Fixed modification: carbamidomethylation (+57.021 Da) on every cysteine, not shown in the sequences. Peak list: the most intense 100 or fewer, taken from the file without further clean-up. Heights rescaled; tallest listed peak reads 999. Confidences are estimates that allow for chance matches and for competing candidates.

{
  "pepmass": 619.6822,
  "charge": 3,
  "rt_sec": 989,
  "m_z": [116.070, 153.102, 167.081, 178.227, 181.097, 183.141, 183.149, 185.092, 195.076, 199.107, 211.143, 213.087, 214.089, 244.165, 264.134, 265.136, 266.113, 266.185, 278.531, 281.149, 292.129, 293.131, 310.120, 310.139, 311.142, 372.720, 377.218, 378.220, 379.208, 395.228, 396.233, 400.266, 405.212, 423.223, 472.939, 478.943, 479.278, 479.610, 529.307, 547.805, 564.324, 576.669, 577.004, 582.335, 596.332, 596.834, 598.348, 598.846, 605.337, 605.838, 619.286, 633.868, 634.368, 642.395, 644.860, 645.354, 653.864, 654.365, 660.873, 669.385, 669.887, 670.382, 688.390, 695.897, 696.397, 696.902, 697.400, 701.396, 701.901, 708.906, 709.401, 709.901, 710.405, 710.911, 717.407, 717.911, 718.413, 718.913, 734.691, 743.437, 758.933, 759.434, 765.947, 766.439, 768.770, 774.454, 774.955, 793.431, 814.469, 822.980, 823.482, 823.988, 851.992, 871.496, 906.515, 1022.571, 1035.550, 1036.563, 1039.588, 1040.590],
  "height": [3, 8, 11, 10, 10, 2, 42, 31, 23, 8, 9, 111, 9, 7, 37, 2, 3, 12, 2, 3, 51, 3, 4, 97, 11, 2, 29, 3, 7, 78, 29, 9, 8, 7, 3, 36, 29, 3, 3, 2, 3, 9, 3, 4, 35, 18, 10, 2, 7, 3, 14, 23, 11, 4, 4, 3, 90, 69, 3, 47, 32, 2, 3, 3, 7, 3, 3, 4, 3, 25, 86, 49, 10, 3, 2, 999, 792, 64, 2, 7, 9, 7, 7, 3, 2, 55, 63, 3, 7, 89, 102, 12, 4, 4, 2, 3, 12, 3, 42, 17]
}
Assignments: 183.149 (int PL-CO); 185.092 (a2); 195.076 (b2-H2O); 211.143 (int PL); 213.087 (b2); 214.089 (b2 M+1); 244.165 (y2); 292.129 (b3-H2O); 293.131 (b3-H2O M+1); 310.139 (b3); 311.142 (b3 M+1); 395.228 (a4); 396.233 (int PAAR); 400.266 (y3); 405.212 (b4-H2O); 423.223 (b4); 529.307 (y4); 564.324 (int PAARPA); 598.348 (y11(2+)); 598.846 (y11(2+) M+1); 633.868 (y12(2+)); 634.368 (y12(2+) M+1); 642.395 (y5); 660.873 (y13-NH3(2+)); 669.385 (y13(2+)); 669.887 (y13(2+) M+1); 708.906 (y14-H2O(2+)); 709.401 (y14-NH3(2+)); 709.901 (y14-NH3(2+) M+1); 710.405 (y14-NH3(2+) M+2); 710.911 (y14-NH3(2+) M+3); 717.911 (y14(2+)); 718.413 (y14(2+) M+1); 718.913 (y14(2+) M+2); 743.437 (y6); 765.947 (y15-NH3(2+)); 774.454 (y15(2+)); 774.955 (y15(2+) M+1); 822.980 (y16(2+)); 823.482 (y16(2+) M+1); 823.988 (y16(2+) M+2); 871.496 (y8); 1022.571 (y10-NH3); 1039.588 (y10); 1040.590 (y10 M+1)
Best match: (+26.02)-EGPLPAARPAGATLERPK (confidence 35%)
Observed mass: 1856.025 Da

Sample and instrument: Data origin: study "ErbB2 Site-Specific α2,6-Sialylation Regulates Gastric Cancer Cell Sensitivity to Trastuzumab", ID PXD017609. Sample origin: Homo sapiens. ErbB2 immunoprecipitation, SDS-PAGE, ~185 kDa band excised, reduced, alkylated, in-gel trypsin digestion; nanoLC C18 on Orbitrap Fusion Lumos, top-10 DDA with HexNAc oxonium ion (m/z 204.087) triggered stepped HCD and CID. Experimental condition: material: ErbB2 immunoprecipitate, gel band. Cleaved with trypsin. Fragmentation method: HCD.